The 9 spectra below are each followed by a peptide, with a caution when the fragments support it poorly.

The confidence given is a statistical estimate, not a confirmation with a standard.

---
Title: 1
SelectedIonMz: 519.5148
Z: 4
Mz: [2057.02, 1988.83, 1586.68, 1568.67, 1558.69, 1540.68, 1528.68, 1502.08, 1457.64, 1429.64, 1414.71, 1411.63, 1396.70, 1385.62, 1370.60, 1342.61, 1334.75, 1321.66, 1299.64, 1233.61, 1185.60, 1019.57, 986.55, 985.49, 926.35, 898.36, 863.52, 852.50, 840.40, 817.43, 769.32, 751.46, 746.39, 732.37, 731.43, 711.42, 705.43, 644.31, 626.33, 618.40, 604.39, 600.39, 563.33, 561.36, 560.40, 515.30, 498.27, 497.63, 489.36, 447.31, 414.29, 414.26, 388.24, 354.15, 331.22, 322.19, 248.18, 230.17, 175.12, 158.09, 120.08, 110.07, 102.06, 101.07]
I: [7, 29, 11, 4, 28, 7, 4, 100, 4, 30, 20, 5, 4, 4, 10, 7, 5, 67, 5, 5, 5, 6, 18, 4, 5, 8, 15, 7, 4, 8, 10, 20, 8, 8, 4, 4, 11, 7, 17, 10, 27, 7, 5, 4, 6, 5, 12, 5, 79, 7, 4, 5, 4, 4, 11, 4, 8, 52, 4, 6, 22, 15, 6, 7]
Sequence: unassigned

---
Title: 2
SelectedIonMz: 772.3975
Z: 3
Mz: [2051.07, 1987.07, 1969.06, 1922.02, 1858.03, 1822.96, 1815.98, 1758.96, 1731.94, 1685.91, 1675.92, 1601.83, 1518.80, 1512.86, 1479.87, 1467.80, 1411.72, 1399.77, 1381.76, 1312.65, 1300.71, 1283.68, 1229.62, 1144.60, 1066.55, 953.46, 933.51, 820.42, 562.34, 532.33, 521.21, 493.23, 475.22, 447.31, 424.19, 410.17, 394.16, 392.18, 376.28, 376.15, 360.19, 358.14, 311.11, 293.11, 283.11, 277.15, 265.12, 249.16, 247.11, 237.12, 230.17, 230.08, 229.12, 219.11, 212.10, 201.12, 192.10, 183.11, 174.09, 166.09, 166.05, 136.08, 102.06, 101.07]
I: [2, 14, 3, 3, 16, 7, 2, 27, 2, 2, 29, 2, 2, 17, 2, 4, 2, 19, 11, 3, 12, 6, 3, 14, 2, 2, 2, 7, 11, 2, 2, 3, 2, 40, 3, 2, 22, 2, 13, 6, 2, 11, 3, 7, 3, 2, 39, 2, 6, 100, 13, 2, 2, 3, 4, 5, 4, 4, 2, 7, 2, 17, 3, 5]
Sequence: TYEVM[Oxidation]YIVRPNIEEDAK[TMT6plex] - 99%
Formula: C100[13C]4H164N23[15N]O33S
Calculated mass: 2314.1718 Da
Error: -0.5 ppm
Bonds covered: 13 of 16
Labelled peaks: 102.06 E immonium, 136.08 Y immonium, 201.12 EV-CO internal, 212.10 PN internal, 229.12 EV internal, 230.17 intact tag, 237.12 a2+, 247.11 b2-H2O+, 249.16 YI-CO internal, 265.12 b2+, 277.15 YI internal, 283.11 M[Oxidation]Y-CO internal, 293.11 YE internal, 311.11 M[Oxidation]Y internal, 376.15 b3-H2O+, 376.28 y1+, 392.18 YEV internal, 394.16 b3+, 410.17 VM[Oxidation]Y internal, 424.19 M[Oxidation]YI internal, 447.31 y2+, 475.22 b4-H2O+, 493.23 b4+, 532.33 YIVR internal, 562.34 y3+, 820.42 y5+, 933.51 y6+, 1144.60 y8+, 1283.68 y9-NH3+, 1300.71 y9+, 1381.76 y10-H2O+, 1399.77 y10+, 1512.86 y11+, 1675.92 y12+, 1758.96 y13-CH4SO+, 1822.96 y13+, 1858.03 y14-CH4SO+, 1922.02 y14+, 1987.07 y15-CH4SO+, 2051.07 y15+

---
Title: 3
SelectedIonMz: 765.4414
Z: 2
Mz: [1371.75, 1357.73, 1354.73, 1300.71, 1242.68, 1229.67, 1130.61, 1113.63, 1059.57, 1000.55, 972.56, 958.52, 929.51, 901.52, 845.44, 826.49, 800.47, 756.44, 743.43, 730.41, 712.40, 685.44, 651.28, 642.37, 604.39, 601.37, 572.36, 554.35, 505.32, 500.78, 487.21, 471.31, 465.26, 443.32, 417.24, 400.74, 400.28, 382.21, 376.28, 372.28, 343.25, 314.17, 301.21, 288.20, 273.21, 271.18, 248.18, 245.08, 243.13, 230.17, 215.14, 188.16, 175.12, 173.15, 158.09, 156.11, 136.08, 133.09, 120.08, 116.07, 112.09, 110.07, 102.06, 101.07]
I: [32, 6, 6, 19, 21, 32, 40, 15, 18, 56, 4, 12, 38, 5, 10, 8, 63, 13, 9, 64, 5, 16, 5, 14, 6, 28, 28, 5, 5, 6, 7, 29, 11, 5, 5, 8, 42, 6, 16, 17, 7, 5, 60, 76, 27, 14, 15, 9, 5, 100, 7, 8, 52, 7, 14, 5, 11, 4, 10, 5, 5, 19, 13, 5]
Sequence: [TMT6plex]-AVATLDEAIELR - 99%
Formula: C64[13C]4H117N16[15N]O22
Calculated mass: 1528.8664 Da
Error: +1.2 ppm
Bonds covered: 11 of 11
Termini: one end was not made by the enzyme
Labelled peaks: 102.06 E immonium, 112.09 R-NH3 immonium, 158.09 y1-NH3+, 175.12 y1+, 215.14 TL internal, 230.17 intact tag, 243.13 IE internal, 245.08 DE internal, 271.18 y2-NH3+, 273.21 a1+, 288.20 y2+, 301.21 b1+, 314.17 EAI internal, 372.28 a2+, 400.28 b2+, 417.24 y3+, 443.32 a3+, 471.31 b3+, 554.35 b4-H2O+, 572.36 b4+, 601.37 y5+, 685.44 b5+, 712.40 y6-H2O+, 730.41 y6+, 756.44 prec-H2O++, 800.47 b6+, 845.44 y7+, 901.52 a7+, 929.51 b7+, 958.52 y8+, 972.56 a8+, 1000.55 b8+, 1059.57 y9+, 1113.63 b9+, 1130.61 y10+, 1229.67 y11+, 1242.68 b10+

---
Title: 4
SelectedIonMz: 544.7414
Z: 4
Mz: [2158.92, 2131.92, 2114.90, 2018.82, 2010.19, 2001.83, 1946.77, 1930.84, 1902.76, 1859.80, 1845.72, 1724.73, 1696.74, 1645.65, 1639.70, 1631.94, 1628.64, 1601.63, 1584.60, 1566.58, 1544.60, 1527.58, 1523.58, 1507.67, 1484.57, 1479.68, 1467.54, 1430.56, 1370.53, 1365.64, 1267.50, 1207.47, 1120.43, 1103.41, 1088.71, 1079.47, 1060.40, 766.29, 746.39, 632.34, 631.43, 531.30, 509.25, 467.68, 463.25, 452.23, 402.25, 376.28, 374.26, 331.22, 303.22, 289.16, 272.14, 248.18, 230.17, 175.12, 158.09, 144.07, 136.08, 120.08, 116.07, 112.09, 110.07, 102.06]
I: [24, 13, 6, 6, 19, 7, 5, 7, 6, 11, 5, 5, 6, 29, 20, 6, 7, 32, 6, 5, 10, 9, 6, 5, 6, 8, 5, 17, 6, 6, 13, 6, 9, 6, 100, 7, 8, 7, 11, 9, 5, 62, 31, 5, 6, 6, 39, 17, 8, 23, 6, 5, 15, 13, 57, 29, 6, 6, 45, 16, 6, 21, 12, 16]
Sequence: none found

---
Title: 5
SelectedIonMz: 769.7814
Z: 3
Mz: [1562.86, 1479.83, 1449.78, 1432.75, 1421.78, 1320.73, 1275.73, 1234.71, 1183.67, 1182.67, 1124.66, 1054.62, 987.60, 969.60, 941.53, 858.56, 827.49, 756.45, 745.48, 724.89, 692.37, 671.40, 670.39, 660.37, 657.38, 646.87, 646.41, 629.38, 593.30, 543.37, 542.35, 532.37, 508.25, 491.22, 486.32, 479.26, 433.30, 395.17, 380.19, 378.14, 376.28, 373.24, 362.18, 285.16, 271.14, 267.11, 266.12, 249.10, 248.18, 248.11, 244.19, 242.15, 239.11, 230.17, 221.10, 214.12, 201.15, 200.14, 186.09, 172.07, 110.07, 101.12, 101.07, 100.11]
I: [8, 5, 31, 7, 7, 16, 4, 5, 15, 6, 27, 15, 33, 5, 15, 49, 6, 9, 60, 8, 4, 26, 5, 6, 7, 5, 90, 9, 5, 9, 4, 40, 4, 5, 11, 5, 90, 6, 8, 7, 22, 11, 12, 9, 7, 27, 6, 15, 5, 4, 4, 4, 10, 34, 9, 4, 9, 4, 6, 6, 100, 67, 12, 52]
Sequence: [TMT6plex]-ATIGQAGNLQHELVNVGK[TMT6plex] - 75%; or none of these - 25%
Labelled peaks: 101.07 Q immonium, 110.07 H immonium, 172.07 GN internal, 186.09 GQ internal, 214.12 VN internal, 230.17 intact tag, 239.11 HE-CO internal, 242.15 LQ internal, 249.10 HE-H2O internal, 266.12 QH internal, 267.11 HE internal, 271.14 NVG internal, 285.16 GNL internal, 362.18 HEL-H2O internal, 376.28 y1+, 380.19 HEL internal, 395.17 QHE internal, 433.30 y2+, 479.26 HELV internal, 508.25 LQHE internal, 532.37 y3+, 629.38 y4-NH3+, 646.41 y4+, 745.48 y5+, 858.56 y6+, 969.60 y7-H2O+, 987.60 y7+, 1124.66 y8+, 1234.71 y9-H2O+, 1449.78 b12+, 1562.86 b13+

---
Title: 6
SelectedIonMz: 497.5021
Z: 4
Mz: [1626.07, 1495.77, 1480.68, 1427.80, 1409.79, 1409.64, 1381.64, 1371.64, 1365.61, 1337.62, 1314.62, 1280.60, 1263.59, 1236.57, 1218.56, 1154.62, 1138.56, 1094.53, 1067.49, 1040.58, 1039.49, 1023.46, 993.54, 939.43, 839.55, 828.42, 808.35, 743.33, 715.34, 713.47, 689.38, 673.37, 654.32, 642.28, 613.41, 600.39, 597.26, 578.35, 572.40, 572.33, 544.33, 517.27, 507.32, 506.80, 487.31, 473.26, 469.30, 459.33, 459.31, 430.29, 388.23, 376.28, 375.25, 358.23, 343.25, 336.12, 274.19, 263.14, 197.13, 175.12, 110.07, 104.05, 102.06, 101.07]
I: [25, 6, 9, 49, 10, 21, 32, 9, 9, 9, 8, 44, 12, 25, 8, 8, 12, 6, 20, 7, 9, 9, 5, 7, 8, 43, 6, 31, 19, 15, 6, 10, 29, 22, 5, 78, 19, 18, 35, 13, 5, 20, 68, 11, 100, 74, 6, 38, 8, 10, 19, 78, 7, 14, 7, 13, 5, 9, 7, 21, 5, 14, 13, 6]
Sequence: [TMT6plex]-QDVTVEQVNEAMK[TMT6plex] with a calcium ion in place of two protons (+37.947 Da) (unlocalised) - 90%
Labelled peaks: 101.07 Q immonium, 102.06 E immonium, 104.05 M immonium, 358.23 b1+, 376.28 y1+, 473.26 b2+, 507.32 y2+, 544.33 a3+, 572.33 b3+, 578.35 y3+, 673.37 b4+, 689.38 y4-H2O+, 939.43 b6+, 1039.49 a7+, 1067.49 b7+, 1280.60 b9+, 1314.62 y9+, 1381.64 a10+, 1409.64 b10+, 1480.68 b11+

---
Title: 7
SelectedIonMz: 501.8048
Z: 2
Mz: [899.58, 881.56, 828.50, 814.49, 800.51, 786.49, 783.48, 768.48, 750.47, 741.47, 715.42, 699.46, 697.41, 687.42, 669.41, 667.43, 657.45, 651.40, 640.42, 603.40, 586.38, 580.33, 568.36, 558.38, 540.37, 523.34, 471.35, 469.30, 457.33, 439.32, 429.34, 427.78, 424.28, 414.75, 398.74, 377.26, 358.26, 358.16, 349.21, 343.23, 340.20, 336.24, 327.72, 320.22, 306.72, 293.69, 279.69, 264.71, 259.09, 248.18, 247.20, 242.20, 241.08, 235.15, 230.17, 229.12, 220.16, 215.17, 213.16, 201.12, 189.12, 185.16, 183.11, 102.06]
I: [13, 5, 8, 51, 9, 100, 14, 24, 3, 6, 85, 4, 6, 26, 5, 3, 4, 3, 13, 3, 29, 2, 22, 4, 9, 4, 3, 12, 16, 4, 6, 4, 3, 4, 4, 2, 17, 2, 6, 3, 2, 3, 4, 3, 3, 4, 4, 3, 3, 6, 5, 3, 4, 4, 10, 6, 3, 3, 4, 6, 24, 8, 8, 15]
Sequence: unassigned

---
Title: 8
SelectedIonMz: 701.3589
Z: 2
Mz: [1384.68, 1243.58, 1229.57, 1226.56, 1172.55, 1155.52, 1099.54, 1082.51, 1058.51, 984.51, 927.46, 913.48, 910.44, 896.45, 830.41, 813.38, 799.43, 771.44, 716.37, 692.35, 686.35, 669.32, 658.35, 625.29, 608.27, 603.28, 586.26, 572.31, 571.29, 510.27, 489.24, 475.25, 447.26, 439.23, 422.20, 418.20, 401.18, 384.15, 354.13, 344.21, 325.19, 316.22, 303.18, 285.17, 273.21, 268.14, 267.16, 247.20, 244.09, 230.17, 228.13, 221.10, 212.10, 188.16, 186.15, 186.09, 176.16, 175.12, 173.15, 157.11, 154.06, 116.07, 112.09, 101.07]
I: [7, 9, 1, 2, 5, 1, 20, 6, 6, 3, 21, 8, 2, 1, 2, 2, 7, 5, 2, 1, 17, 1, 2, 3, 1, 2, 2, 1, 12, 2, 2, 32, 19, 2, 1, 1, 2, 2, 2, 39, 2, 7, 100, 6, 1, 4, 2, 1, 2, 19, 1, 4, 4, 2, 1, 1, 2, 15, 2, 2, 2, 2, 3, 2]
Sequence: [TMT6plex]-NMPNLNADQR - 99%
Formula: C54[13C]4H97N18[15N]O19S
Calculated mass: 1400.7033 Da
Error: -0.1 ppm
Bonds covered: 9 of 9
Termini: one end was not made by the enzyme
Labelled peaks: 101.07 Q immonium, 112.09 R-NH3 immonium, 157.11 y1-H2O+, 175.12 y1+, 186.09 NA internal, 212.10 PN internal, 228.13 NL internal, 230.17 intact tag, 244.09 DQ internal, 285.17 y2-H2O+, 303.18 y2+, 316.22 a1+, 325.19 PNL internal, 344.21 b1+, 401.18 y3-NH3+, 418.20 y3+, 439.23 PNLN internal, 447.26 a2+, 475.25 b2+, 489.24 y4+, 510.27 PNLNA internal, 572.31 b3+, 586.26 y5-NH3+, 603.28 y5+, 625.29 PNLNAD internal, 658.35 a4+, 669.32 b4-NH3+, 686.35 b4+, 692.35 prec-H2O++, 716.37 y6+, 771.44 a5+, 799.43 b5+, 813.38 y7-NH3+, 830.41 y7+, 896.45 b6-NH3+, 910.44 y8-NH3+, 913.48 b6+, 927.46 y8+, 984.51 b7+, 1058.51 y9+, 1082.51 b8-NH3+, 1099.54 b8+

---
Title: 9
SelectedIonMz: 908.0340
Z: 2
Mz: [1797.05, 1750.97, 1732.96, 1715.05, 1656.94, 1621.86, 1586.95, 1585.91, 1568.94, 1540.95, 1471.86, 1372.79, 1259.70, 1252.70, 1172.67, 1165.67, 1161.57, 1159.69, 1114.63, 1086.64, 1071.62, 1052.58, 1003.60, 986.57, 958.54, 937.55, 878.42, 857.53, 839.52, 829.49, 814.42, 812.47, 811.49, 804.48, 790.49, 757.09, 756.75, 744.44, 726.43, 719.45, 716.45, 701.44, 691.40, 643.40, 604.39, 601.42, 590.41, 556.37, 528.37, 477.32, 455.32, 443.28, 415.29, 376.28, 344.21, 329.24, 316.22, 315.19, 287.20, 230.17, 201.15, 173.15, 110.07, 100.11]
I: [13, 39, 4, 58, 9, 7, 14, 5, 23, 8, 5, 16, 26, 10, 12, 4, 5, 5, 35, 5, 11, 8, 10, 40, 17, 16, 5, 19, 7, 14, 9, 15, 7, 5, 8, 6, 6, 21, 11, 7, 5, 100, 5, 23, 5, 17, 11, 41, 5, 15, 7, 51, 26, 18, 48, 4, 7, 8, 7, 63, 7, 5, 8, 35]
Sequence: [TMT6plex]-NVLSTLEQPK[Succinyl]K[TMT6plex] - 90%
Formula: C75[13C]8H141N17[15N]2O25
Calculated mass: 1814.0555 Da
Error: -1.1 ppm
Bonds covered: 10 of 10
Labelled peaks: 230.17 intact tag, 316.22 a1+, 344.21 b1+, 376.28 y1+, 415.29 a2+, 443.28 b2+, 528.37 a3+, 556.37 b3+, 604.39 y2+, 643.40 b4+, 701.44 y3+, 716.45 a5+, 726.43 b5-H2O+, 744.44 b5+, 811.49 y4-H2O+, 812.47 y4-NH3+, 829.49 y4+, 839.52 b6-H2O+, 857.53 b6+, 958.54 y5+, 986.57 b7+, 1071.62 y6+, 1086.64 a8+, 1114.63 b8+, 1172.67 y7+, 1259.70 y8+, 1372.79 y9+, 1471.86 y10+

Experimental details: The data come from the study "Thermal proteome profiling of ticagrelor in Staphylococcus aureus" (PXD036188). Organism of origin: Staphylococcus aureus. Cells or lysate treated with ticagrelor doses, heated across a temperature range; soluble protein collected, processed by modified SP3, trypsin-digested, TMT-labelled, analysed by shotgun LC-MS/MS on a Q Exactive Orbitrap. For digestion, trypsin was used. The spectra were recorded on Q Exactive.